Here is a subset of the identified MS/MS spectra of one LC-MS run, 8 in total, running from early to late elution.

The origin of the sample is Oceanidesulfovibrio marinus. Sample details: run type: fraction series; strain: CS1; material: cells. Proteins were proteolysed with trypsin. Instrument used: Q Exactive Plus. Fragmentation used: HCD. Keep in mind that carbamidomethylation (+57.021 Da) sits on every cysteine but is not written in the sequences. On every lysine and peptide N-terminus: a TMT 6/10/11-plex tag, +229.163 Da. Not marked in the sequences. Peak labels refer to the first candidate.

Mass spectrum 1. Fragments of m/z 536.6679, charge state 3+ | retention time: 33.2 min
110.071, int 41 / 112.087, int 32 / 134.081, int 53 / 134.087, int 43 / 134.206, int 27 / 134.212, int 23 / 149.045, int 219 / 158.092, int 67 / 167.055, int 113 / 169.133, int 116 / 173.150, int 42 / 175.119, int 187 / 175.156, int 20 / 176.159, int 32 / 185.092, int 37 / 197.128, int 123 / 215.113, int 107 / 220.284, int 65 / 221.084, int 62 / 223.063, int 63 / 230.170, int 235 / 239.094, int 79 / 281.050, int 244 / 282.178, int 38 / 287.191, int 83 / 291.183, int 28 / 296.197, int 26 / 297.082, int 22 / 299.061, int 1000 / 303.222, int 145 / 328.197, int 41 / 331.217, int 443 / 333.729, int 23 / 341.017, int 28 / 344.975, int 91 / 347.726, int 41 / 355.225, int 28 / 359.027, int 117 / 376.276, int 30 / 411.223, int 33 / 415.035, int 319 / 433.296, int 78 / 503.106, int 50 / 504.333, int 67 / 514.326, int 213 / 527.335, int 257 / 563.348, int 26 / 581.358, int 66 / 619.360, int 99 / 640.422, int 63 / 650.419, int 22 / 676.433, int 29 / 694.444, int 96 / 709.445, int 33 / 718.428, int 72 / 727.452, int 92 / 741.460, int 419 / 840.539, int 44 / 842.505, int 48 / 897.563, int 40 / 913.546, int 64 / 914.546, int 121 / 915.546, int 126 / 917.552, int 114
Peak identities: y1 (376.28), y2 (433.30), y3 (504.33), y4 (619.36), y5 (718.43), y7 (914.55), b3 (581.36), b3^2 (291.18), b4 (694.44), b4^2 (347.73), b3-H2O (563.35), b3-H2O^2 (282.18), b4-H2O (676.43), imm. H (110.07), cleaved tag (230.17), y7+i (915.55)
Suggested sequence: LHTIPVVDAGK, secure
Cleavages seen: 7 of 10
Protein match: CBS domain-containing protein (DQK91_06750, A0A6P1ZIB9)
Organism: Oceanidesulfovibrio marinus
Order not shown by the fragments: L1-T3, P5-V6

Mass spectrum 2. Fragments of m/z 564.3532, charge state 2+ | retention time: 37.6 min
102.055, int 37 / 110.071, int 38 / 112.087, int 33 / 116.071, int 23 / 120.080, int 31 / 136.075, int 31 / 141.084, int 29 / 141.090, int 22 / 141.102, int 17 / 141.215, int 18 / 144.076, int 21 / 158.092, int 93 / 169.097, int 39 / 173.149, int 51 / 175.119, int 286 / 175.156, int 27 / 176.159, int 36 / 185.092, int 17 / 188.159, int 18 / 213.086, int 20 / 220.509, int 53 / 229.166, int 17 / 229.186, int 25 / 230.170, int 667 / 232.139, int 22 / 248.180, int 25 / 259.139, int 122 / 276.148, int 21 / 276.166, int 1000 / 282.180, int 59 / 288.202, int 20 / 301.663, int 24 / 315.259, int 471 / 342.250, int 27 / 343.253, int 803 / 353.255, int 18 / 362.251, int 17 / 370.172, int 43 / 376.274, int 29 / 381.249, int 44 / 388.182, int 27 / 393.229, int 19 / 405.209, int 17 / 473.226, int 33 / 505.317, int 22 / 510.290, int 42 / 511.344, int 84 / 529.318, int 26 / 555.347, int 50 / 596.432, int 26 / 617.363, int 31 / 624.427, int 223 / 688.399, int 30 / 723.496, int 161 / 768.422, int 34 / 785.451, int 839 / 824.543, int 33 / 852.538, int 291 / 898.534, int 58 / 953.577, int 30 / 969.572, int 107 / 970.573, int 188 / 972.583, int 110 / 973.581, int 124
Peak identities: y1 (175.12), y2 (276.17), y3 (405.21), y5 (617.36), y6 (688.40), y7 (785.45), y7^2 (393.23), b1 (343.25), b3 (511.34), b4 (624.43), b5 (723.50), b6 (852.54), b7 (953.58), y1-NH3 (158.09), y2-NH3 (259.14), y3-NH3 (388.18), y7-NH3 (768.42), a1 (315.26), a4 (596.43), a6 (824.54), precursor-H2O^2 (555.35), internal-PA-CO (141.10), internal-PA (169.10), internal-PAL (282.18), internal-PALV (381.25), internal-PALVE (510.29), imm. E (102.06), imm. R-NH3 (112.09), cleaved tag (230.17)
Suggested sequence: LPALVETR, secure
Cleavages seen: 7 of 7
Order not shown by the fragments: none

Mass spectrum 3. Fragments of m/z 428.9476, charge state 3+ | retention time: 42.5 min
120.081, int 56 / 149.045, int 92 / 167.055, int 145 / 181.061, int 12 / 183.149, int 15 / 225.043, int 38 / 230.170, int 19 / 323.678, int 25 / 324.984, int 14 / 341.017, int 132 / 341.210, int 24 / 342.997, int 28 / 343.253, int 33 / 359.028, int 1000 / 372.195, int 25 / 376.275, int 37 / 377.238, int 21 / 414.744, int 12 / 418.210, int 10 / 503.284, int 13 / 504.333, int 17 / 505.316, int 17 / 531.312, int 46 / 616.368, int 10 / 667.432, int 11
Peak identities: y1 (376.28), y2 (505.32), b1 (343.25), b4 (667.43), cleaved tag (230.17)
Suggested sequence: IPLNIEK, probable
Cleavages seen: 4 of 6
Protein match: Uncharacterized protein (DQK91_15585, A0A6P1ZGZ1)
Organism: Oceanidesulfovibrio marinus
Order not shown by the fragments: P2-N4

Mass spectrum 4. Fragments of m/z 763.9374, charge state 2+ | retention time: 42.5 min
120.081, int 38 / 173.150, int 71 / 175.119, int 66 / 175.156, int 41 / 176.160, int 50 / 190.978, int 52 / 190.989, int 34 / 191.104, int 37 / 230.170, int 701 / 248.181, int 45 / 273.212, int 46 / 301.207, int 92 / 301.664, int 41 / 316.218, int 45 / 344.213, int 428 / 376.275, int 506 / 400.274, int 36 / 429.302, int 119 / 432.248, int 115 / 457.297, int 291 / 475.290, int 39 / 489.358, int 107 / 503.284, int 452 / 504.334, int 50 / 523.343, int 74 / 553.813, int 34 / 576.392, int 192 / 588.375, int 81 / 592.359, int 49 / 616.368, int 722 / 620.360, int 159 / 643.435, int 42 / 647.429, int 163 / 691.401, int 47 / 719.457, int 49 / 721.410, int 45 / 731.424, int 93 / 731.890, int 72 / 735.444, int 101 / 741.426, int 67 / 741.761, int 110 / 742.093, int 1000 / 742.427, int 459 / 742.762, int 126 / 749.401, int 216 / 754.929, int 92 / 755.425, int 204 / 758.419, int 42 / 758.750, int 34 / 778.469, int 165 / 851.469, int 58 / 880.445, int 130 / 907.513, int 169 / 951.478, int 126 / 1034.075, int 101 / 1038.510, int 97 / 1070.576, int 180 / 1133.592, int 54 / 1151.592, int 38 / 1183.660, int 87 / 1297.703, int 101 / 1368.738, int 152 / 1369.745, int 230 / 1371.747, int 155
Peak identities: y1 (376.28), y2 (489.36), y3 (576.39), y4 (647.43), y5 (778.47), y6 (907.51), y7 (1070.58), y8 (1183.66), b1 (344.21), b2 (457.30), b3 (620.36), b4 (749.40), b5 (880.45), b6 (951.48), b7 (1038.51), b8 (1151.59), b8-H2O (1133.59), a1 (316.22), a2 (429.30), a3 (592.36), a4 (721.41), precursor-H2O^2 (754.93), precursor-NH3^2 (755.43), cleaved tag (230.17)
Suggested sequence: NLYEMASLK, secure
Cleavages seen: 8 of 8
Protein match: Acetyl-coenzyme A carboxylase carboxyl transferase subunits beta/alpha (DQK91_13290, A0A6P1ZHS4)
Organism: Oceanidesulfovibrio marinus
Order not shown by the fragments: none

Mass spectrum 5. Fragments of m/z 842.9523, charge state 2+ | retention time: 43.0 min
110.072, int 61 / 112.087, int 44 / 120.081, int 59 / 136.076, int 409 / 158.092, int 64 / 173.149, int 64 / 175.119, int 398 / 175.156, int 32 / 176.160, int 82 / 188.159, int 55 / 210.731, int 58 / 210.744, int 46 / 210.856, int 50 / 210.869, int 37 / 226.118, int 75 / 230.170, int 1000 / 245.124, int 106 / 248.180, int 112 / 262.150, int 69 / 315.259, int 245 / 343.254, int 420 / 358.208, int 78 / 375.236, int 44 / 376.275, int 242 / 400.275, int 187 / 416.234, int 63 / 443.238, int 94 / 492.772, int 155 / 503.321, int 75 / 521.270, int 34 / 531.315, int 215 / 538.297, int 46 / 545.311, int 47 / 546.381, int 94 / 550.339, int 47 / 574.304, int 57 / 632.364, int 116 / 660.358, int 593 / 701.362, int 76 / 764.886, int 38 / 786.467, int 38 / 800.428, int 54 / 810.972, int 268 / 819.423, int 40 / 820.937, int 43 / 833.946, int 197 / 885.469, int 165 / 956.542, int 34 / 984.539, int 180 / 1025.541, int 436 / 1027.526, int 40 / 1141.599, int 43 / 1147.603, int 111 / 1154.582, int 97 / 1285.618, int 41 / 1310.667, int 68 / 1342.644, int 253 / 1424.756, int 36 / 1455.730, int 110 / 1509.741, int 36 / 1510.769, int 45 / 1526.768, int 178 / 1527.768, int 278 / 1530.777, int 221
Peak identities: y1 (175.12), y2 (262.15), y3 (375.24), y4 (538.30), y5 (701.36), y6 (800.43), y8 (1025.54), y9 (1154.58), y10 (1285.62), y11 (1342.64), b1 (343.25), b2 (400.28), b3 (531.32), b4 (660.36), b6 (885.47), b7 (984.54), b8 (1147.60), b9 (1310.67), b11 (1510.77), y1-NH3 (158.09), y2-NH3 (245.12), y3-NH3 (358.21), y4-NH3 (521.27), a1 (315.26), a3 (503.32), a4 (632.36), a7 (956.54), precursor-H2O^2 (833.95), internal-PQ (226.12), imm. R-NH3 (112.09), imm. Y (136.08), cleaved tag (230.17)
Suggested sequence: LGMEPQVYYLSR, secure
Cleavages seen: 10 of 11
Order not shown by the fragments: P5-Q6

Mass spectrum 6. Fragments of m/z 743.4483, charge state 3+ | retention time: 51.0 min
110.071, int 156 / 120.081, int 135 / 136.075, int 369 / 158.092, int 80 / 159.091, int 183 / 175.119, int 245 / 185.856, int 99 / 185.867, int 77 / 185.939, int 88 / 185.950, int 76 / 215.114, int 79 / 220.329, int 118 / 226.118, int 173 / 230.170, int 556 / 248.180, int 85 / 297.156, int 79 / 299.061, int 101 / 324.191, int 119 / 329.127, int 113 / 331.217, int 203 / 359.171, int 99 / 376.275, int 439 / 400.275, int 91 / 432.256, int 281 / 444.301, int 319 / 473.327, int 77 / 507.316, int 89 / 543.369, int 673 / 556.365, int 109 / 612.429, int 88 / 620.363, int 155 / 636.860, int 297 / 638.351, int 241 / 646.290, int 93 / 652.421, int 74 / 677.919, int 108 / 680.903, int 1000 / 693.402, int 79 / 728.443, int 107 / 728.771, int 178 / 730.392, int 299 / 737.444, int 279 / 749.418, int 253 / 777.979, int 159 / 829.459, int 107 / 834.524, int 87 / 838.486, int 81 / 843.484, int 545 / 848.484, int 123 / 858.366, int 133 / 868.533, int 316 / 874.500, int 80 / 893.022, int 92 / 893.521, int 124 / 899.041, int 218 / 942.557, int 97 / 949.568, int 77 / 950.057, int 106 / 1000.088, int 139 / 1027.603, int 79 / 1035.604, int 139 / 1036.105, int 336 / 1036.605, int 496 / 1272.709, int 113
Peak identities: y1 (175.12), y4 (432.26), y8 (874.50), y10^2 (680.90), y13^2 (843.48), y14^2 (893.02), y15^2 (949.57), b1 (331.22), b2 (444.30), b3 (543.37), b6 (868.53), b8^2 (677.92), b9^2 (728.44), b10^2 (777.98), b11^2 (834.52), b12^2 (899.04), b13^2 (942.56), b15^2 (1027.60), y1-NH3 (158.09), y2-NH3 (215.11), precursor-H2O^3 (737.44), cleaved tag (230.17), y14^2+i (893.52)
Suggested sequence: TLVPLDKETVLESLGR, secure
Cleavages seen: 11 of 15
Order not shown by the fragments: P4-D6, K7-E8, L14-G15

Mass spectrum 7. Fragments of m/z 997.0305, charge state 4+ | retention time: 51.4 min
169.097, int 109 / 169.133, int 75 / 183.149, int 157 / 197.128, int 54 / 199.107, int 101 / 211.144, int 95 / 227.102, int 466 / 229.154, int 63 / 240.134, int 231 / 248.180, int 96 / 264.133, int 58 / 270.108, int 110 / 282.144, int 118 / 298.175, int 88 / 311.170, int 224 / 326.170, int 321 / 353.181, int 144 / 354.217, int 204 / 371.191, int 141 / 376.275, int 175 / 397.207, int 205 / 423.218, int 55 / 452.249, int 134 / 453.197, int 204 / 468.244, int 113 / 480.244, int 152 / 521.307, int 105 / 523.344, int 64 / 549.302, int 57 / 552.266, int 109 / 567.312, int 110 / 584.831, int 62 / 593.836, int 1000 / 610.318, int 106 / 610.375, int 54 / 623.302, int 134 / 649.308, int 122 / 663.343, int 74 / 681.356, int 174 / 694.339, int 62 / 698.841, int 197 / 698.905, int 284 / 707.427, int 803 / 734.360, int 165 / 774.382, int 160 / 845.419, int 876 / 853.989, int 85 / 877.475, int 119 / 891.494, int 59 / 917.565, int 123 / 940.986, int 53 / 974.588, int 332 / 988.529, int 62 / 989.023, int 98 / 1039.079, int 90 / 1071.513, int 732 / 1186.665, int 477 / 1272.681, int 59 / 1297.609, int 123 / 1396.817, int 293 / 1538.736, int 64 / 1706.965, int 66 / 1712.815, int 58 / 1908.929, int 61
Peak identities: y1 (376.28), y2 (523.34), y3 (610.38), y4 (707.43), y4^2 (354.22), y6 (917.57), y7 (974.59), y9 (1186.67), y9^2 (593.84), y11^2 (698.91), y15 (1706.97), y15^2 (853.99), y19^2 (1039.08), b5 (774.38), b6 (845.42), b8 (1071.51), b10 (1297.61), b15 (1712.82), b17 (1908.93), y9-H2O^2 (584.83), internal-AP (169.10), internal-PV-CO (169.13), internal-PL-CO (183.15), internal-PV (197.13), internal-PT (199.11), internal-PL (211.14), internal-PE (227.10), internal-APA (240.13), internal-PDG (270.11), internal-VPT (298.18), internal-APAA (311.17), internal-PEV (326.17), internal-EVAA (371.19), internal-PEVA (397.21), internal-PEPE (453.20), internal-PEVAA (468.24), internal-PLPDG (480.24), internal-PAAAPL (521.31), internal-PEPEV (552.27), internal-PVPTTA (567.31), internal-PEPEVA (623.30)
Suggested sequence: TGEEQAPEPEVAASSPVPTTAPAAAPLPDGPLPSFK, probable
Cleavages seen: 15 of 35
Protein match: Sigma-54-dependent Fis family transcriptional regulator (DQK91_10480, A0A6P1ZGY1)
Organism: Oceanidesulfovibrio marinus
Order not shown by the fragments: T1-Q5, P7-E8, P9-E10, V11-S15, P16-V17, P18-A21, P22-A25, P26-L27, P28-D29, P31-L32

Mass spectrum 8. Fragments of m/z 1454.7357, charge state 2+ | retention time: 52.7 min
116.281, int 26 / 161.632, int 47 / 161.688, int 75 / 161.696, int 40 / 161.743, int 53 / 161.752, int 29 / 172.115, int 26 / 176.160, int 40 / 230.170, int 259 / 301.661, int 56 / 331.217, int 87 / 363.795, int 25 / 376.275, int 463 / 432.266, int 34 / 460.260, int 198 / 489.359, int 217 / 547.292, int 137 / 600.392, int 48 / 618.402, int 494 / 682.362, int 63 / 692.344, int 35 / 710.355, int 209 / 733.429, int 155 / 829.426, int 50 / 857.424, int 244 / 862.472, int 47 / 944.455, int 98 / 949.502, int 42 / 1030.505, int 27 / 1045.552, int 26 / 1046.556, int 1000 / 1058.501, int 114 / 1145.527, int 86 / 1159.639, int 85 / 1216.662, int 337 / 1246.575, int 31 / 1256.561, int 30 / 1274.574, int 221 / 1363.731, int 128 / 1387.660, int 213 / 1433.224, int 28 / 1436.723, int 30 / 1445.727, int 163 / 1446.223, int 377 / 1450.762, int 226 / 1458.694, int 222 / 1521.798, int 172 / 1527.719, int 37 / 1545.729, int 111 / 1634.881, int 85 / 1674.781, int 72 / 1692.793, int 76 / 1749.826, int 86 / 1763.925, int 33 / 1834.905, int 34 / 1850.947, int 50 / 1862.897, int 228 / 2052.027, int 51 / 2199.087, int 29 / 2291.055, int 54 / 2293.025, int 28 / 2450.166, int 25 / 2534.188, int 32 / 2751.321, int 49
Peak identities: y1 (376.28), y2 (489.36), y3 (618.40), y4 (733.43), y5 (862.47), y6 (949.50), y7 (1046.56), y8 (1159.64), y9 (1216.66), y10 (1363.73), y11 (1450.76), y12 (1521.80), y13 (1634.88), y14 (1763.93), y15 (1850.95), y17 (2052.03), y18 (2199.09), b1 (331.22), b2 (460.26), b3 (547.29), b4 (710.36), b5 (857.42), b6 (944.46), b7 (1058.50), b8 (1145.53), b9 (1274.57), b10 (1387.66), b11 (1458.69), b12 (1545.73), b13 (1692.79), b14 (1749.83), b15 (1862.90), b19 (2291.06), y3-H2O (600.39), b4-H2O (692.34), b9-H2O (1256.56), b12-H2O (1527.72), b13-H2O (1674.78), a2 (432.27), a4 (682.36), a5 (829.43), a7 (1030.51), a9 (1246.58), a15 (1834.91), precursor-H2O^2 (1445.73), precursor-NH3^2 (1446.22), cleaved tag (230.17)
Suggested sequence: TESYFSNSELASFGLPSEDELK, secure
Cleavages seen: 21 of 21
Order not shown by the fragments: none